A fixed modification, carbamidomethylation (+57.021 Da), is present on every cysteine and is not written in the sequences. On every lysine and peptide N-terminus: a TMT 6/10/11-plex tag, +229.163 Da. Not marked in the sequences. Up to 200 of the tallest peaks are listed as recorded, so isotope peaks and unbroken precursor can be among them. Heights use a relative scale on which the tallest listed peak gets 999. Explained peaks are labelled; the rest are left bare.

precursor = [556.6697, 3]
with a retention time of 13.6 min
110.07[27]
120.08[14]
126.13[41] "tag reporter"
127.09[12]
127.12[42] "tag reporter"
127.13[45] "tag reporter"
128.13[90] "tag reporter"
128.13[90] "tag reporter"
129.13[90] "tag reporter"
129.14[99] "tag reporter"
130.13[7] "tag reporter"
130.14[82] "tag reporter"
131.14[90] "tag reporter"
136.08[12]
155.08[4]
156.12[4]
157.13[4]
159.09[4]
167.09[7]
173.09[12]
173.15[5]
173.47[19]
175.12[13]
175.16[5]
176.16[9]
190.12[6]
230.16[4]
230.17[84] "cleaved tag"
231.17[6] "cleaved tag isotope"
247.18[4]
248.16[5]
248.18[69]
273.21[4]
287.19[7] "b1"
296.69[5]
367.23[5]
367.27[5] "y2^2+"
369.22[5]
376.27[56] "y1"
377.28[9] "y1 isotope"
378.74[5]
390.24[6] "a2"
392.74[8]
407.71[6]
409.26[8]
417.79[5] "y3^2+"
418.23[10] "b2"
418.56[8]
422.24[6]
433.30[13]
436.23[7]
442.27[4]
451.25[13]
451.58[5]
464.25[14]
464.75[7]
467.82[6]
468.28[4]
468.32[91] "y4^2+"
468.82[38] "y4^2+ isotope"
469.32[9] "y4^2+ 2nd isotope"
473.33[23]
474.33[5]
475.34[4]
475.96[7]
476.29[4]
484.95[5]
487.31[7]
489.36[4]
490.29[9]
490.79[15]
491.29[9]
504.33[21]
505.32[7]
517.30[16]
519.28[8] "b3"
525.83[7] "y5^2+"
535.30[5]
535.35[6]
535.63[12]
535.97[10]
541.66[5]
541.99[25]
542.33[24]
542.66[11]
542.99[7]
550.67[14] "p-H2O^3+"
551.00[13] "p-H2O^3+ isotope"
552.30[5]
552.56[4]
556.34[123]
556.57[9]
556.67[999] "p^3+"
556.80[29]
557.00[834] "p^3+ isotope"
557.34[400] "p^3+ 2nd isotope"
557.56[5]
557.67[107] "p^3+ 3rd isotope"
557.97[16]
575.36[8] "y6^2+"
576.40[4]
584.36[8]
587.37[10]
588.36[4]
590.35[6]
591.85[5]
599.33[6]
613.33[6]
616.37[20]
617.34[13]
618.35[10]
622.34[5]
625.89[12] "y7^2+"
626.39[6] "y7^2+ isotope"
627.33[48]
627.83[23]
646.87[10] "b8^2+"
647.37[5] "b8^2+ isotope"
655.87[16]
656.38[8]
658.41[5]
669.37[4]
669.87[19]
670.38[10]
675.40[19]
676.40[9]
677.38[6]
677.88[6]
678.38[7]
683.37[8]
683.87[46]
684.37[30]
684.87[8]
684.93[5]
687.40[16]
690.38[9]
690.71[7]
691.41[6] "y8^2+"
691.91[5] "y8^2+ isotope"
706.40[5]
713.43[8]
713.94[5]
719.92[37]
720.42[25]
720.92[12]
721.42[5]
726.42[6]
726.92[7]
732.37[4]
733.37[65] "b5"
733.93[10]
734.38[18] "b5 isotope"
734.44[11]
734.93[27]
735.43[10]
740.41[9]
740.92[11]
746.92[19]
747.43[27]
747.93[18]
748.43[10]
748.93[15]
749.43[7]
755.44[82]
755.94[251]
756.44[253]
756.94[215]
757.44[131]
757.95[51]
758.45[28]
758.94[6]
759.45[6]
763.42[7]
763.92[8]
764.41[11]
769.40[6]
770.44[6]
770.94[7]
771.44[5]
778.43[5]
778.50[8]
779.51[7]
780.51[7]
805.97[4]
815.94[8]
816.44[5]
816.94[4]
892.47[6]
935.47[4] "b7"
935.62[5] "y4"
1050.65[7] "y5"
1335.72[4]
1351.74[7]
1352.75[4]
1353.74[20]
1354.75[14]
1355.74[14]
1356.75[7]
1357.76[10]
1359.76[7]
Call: GMTVDTTKK (very strong, 99%)
Mods: only the fixed ones | Elemental formula: C64[13C]12H133N14[15N]3O21S | Monoisotopic mass: 1666.9896 Da | Precursor error: -1.4 ppm | Share of listed intensity explained: 57% | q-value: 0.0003 | Protein: Glucanase (CTHT_0031000, G0S477) | Location: 296-304 | Neutral mass: 1666.987 Da

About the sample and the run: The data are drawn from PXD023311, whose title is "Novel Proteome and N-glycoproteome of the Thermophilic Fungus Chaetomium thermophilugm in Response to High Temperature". The biological material was derived from Thermochaetoides thermophila. Experimental condition: strain: CGMCC 3.17990; material: mycelium; medium: CCM medium; time: 3 days growth; temperature: 30, 50 and 55 °C mixed in one TMT set; fraction: 13. Protease: trypsin. For these measurements the instrument was Q Exactive Plus and fragmentation was done by HCD.